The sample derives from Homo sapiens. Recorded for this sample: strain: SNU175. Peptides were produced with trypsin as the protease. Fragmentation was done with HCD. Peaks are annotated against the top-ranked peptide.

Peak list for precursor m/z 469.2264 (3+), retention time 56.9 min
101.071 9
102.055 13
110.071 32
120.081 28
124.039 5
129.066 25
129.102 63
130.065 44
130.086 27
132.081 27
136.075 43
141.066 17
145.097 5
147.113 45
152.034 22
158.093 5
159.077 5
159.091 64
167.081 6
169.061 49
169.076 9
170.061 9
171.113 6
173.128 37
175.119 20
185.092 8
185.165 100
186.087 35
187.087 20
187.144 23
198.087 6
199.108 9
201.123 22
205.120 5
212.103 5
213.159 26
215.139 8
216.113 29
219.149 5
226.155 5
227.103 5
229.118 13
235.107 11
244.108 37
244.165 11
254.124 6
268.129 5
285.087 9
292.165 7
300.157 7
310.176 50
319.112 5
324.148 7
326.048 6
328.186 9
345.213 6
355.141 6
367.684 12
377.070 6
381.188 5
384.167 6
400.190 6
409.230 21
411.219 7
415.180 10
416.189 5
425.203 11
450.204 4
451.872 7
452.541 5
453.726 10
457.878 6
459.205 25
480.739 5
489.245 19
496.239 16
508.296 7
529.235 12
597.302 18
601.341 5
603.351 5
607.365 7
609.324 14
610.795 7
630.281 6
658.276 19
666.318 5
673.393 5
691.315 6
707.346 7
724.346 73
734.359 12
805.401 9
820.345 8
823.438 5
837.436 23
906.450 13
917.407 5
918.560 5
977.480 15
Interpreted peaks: 147.11 is y1+ +K, 310.18 is y2+ +Y, 411.22 is y3+ +T, 597.30 is y4+ +W, 734.36 is y5+ +H, 367.68 is y5++, 805.40 is y6+ +A, 906.45 is y7+ +T, 453.73 is y7++, 977.48 is y8+ +A, 489.25 is y8++, 610.80 is y10++ +GW, 186.09 is b2+ +GQ, 630.28 is b11++, 129.10 is y1-H2O+, 130.09 is y1-NH3+, 292.17 is y2-H2O+, 169.06 is b2-NH3+, 158.09 is a2+, 381.19 is int ATAH, 416.19 is int GWAT, 101.07 is imm(Q), 110.07 is imm(H), 136.08 is imm(Y), 159.09 is imm(W)
Putative IDs:
1. GQGWATAHWTYK 99%
Modified residues: none; Molecular formula: C66H88N18O17; Theoretical neutral mass: 1404.6575 Da; Share of listed intensity explained: 36%; Protein: Zinc finger and BTB domain-containing protein 9 (ZBTB9, Q96C00); Observed mass: 1404.657 Da